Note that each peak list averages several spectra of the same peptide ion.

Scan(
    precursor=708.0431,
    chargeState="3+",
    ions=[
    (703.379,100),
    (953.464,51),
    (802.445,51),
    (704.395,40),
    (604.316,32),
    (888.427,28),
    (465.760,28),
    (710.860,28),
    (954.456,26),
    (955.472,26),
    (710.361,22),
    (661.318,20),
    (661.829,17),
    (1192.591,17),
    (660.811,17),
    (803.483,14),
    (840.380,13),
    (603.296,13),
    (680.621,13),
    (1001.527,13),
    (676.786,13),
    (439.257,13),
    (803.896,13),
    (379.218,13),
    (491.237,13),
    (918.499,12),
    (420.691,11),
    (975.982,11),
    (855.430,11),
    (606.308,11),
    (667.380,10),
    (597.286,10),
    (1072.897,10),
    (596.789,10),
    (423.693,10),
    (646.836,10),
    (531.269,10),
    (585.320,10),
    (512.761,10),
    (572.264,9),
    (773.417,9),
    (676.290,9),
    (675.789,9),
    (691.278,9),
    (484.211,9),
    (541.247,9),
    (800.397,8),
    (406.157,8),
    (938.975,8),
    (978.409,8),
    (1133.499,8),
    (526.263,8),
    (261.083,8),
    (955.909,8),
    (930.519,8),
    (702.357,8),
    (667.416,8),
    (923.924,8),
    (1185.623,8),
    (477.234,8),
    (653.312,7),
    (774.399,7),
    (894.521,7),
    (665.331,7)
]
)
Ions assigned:
261.08 → b2+
420.69 → b7++
465.76 → y8++
477.23 → b8++
491.24 → y4+
585.32 → y11++
596.79 → b11++
597.29 → b11++ isotope
604.32 → y5+
660.81 → b12++
661.32 → b12++ isotope
661.83 → b12++ 2nd isotope
702.36 → p-NH3+++
703.38 → y6+
710.36 → b13++
710.86 → b13++ isotope
802.45 → y7+
840.38 → b7+
930.52 → y8+
938.98 → b17++
953.46 → b8+
954.46 → b8+ isotope
955.47 → b8+ 2nd isotope
1001.53 → y9+
1192.59 → b11+
First choice: MEIDHTLLPAAQVVLNMAR
Estimated probability: 99%
Not ruled out: n/a
Modifications: none | Elemental formula: C92H156N26O27S2 | Matched intensity: 56% | Residues the ladder does not order: M1-E2, I3-L7, P9-A10, N16-M17, A18-R19

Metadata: In terms of species, the sample is from Zea mays. Method used for fragmentation: CID.